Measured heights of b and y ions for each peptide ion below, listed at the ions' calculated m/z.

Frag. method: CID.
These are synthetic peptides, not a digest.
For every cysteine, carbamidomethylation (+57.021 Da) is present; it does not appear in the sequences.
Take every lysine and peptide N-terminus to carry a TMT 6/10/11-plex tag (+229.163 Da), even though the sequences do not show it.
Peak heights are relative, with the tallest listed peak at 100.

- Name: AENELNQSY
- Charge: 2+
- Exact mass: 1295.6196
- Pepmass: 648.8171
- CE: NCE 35
ProductMz|norm. int.|ion
269.113|50|y2
397.172|19|y3
430.250|6|b2
511.215|37|y4
544.293|44|b3
624.299|12|y5
673.335|25|b4
786.419|87|b5
900.462|50|b6
1028.521|100|b7
1115.553|6|b8
//

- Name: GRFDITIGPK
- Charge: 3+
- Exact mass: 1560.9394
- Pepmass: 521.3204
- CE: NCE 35
ProductMz|norm. int.|ion
222.150|3|b2 2+
237.168|5|y2 2+
265.679|2|y3 2+
295.684|1|b3 2+
353.198|100|b4 2+
372.744|1|y5 2+
376.276|16|y1
409.740|8|b5 2+
429.287|1|y6 2+
443.293|5|b2
460.264|16|b6 2+
473.328|21|y2
530.350|24|y3
545.316|21|b8 2+
593.843|2|b9 2+
643.434|10|y4
705.388|5|b4
744.482|8|y5
818.472|2|b5
857.566|19|y6
919.520|2|b6
1032.604|2|b7
1089.625|1|b8
//

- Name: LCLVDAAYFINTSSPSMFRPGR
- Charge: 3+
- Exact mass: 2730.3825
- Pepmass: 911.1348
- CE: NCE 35
ProductMz|norm. int.|ion
316.685|1|y5 2+
329.193|13|y3
343.254|8|b1
382.205|3|y6 2+
425.721|1|y7 2+
474.248|12|y8 2+
485.294|2|y4
503.285|10|b2
517.764|5|y9 2+
561.280|3|y10 2+
611.803|6|y11 2+
616.369|19|b3
632.363|3|y5
668.825|7|y12 2+
715.437|13|b4
725.367|6|y13 2+
763.403|5|y6
798.901|4|y14 2+
830.464|58|b5
850.435|2|y7
880.433|19|y15 2+
901.501|22|b6
947.488|10|y8
951.470|100|y17 2+
972.539|46|b7
1008.983|15|y18 2+
1034.520|4|y9
1058.518|12|y19 2+
1115.060|7|y20 2+
1121.552|5|y10
1135.602|29|b8
1195.075|37|y21 2+
1202.106|12|b19 2+
1222.600|3|y11
1279.143|10|b21 2+
1282.670|15|b9
1336.643|4|y12
1395.754|8|b10
1449.727|1|y13
1509.797|2|b11
1697.877|1|b13
//

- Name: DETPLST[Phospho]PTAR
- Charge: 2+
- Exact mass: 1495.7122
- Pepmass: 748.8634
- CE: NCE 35
ProductMz|norm. int.|ion
246.156|2|y2
313.139|1|y5 2+
345.197|7|b1
444.257|100|y4
474.240|11|b2
575.287|14|b3
672.340|2|b4
712.303|4|y6
785.424|8|b5
825.387|3|y7
872.456|4|b6
922.439|7|y8
1023.487|5|y9
1152.530|3|y10
1322.608|3|b10
//

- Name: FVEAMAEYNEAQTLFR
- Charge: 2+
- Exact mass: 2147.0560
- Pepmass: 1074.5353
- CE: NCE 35
ProductMz|norm. int.|ion
322.187|1|y2
377.239|36|b1
435.271|4|y3
476.307|30|b2
536.319|12|y4
571.285|1|y9 2+
605.350|78|b3
664.378|12|y5
676.387|77|b4
735.415|48|y6
736.846|10|y12 2+
772.364|2|y13 2+
807.427|70|b5
836.885|1|y14 2+
864.457|14|y7
878.464|59|b6
886.420|3|y15 2+
978.500|37|y8
1007.507|78|b7
1141.564|77|y9
1170.570|26|b8
1270.606|60|y10
1284.613|16|b9
1341.643|100|y11
1413.656|38|b10
1472.684|58|y12
1484.693|16|b11
1543.721|73|y13
1612.751|14|b12
1672.764|53|y14
1713.799|6|b13
1771.832|37|y15
1826.883|4|b14
1973.952|8|b15
//

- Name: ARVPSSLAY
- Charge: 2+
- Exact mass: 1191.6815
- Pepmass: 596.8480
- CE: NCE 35
ProductMz|norm. int.|ion
182.081|3|y1
253.118|5|y2
370.734|3|b5 2+
414.250|14|b6 2+
453.234|4|y4
457.308|27|b2
470.793|41|b7 2+
506.311|100|b8 2+
556.377|5|b3
637.319|3|y6
736.388|1|y7
740.462|1|b5
827.494|5|b6
892.489|2|y8
940.578|13|b7
1011.615|8|b8
//

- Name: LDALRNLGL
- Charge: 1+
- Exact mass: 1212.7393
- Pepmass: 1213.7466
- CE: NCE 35
ProductMz|norm. int.|ion
458.281|8|b2
529.318|4|b3
572.352|2|y5
642.402|6|b4
685.436|2|y6
756.473|100|y7
798.503|9|b5
871.500|6|y8
912.546|6|b6
1025.630|4|b7
1082.652|11|b8
//

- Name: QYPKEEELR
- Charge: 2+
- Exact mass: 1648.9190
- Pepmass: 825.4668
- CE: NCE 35
ProductMz|norm. int.|ion
288.203|54|y2
358.229|51|b1
417.246|19|y3
488.305|4|b4 2+
516.798|2|y6 2+
521.292|45|b2
546.288|48|y4
552.826|13|b5 2+
565.324|19|y7 2+
617.348|15|b6 2+
618.345|3|b3
646.856|42|y8 2+
675.331|8|y5
681.869|45|b7 2+
738.411|43|b8 2+
975.603|13|b4
1032.589|6|y6
1104.645|46|b5
1129.641|100|y7
1233.688|34|b6
1292.705|57|y8
1362.731|79|b7
1475.815|28|b8
//

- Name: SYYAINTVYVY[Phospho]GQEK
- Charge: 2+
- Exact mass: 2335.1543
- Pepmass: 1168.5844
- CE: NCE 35
ProductMz|norm. int.|ion
376.276|16|y1
480.266|16|b2
505.318|8|y2
633.377|3|y3
643.329|34|b3
690.398|21|y4
714.366|57|b4
827.450|59|b5
928.955|2|y13 2+
933.428|37|y5
941.493|33|b6
1010.487|2|y14 2+
1032.496|32|y6
1042.541|33|b7
1141.609|60|b8
1195.560|100|y7
1294.628|27|y8
1304.672|33|b9
1395.676|21|y9
1403.741|29|b10
1509.719|44|y10
1622.803|18|y11
1646.771|8|b11
1693.840|16|y12
1703.792|3|b12
1831.851|2|b13
1856.903|9|y13
1960.893|8|b14
//

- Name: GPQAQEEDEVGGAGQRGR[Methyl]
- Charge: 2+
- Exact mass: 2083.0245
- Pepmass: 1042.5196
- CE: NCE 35
ProductMz|norm. int.|ion
512.303|4|b3
583.340|4|b4
587.337|2|y5
658.374|1|y6
711.399|11|b5
715.396|3|y7
772.417|5|y8
840.441|20|b6
871.486|13|y9
899.427|7|y17 2+
919.945|3|b16 2+
948.456|7|b17 2+
969.484|29|b7
1000.528|61|y10
1084.511|100|b8
1115.555|10|y11
1213.553|12|b9
1244.598|6|y12
1312.622|9|b10
1369.643|4|b11
1426.665|1|b12
1497.702|3|b13
1554.723|2|b14
1572.736|1|y15
1838.883|2|b16
1895.905|1|b17
//

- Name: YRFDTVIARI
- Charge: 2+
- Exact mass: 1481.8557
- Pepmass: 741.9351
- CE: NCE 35
ProductMz|norm. int.|ion
506.277|3|b6 2+
549.335|6|b2
562.819|9|b7 2+
571.393|3|y5
598.337|11|b8 2+
672.440|89|y6
676.388|100|b9 2+
696.403|6|b3
811.430|91|b4
934.536|9|y8
1011.546|3|b6
1124.630|6|b7
1195.667|6|b8
//